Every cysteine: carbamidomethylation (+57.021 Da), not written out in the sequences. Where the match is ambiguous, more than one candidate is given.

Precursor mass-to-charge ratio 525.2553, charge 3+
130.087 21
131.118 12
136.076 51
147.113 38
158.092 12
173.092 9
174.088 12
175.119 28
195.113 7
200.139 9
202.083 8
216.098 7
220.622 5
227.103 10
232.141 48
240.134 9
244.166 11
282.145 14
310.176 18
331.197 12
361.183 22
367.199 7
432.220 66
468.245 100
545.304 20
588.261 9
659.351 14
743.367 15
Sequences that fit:
* NSEKEPETNIAEGR, 99%
Modifications: none; Monoisotopic mass: 1572.7380 Da; Precursor error: +3.9 ppm; Cleavages seen: 8 of 13; Source protein: Matrix remodeling associated 5 (MXRA5, F6PJV0); Protein's organism: Equus caballus
Annotated peaks:
130.087 21 <?>
131.118 12 <?>
136.076 51 <?>
147.113 38 <?>
158.092 12 <y1-NH3>
173.092 9 <?>
174.088 12 <a2>
175.119 28 <y1>
195.113 7 <?>
200.139 9 <?>
202.083 8 <b2>
216.098 7 <int TN>
220.622 5 <?>
227.103 10 <int EP>
232.141 48 <y2>
240.134 9 <?>
244.166 11 <?>
282.145 14 <?>
310.176 18 <?>
331.197 12 <?>
361.183 22 <y3>
367.199 7 <?>
432.220 66 <y4>
468.245 100 <?>
545.304 20 <y5>
588.261 9 <b5>
659.351 14 <y6>
743.367 15 <y7-NH3>

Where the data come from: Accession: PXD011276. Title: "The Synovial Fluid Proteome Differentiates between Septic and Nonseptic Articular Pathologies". The sample was obtained from Equus caballus. Recorded for this sample: material: synovial fluid; health: osteoarthritis; extract: ProteoMiner low-abundance protein enrichment, on-bead tryptic digest. Protease used: trypsin. The peptides were measured on Q Exactive.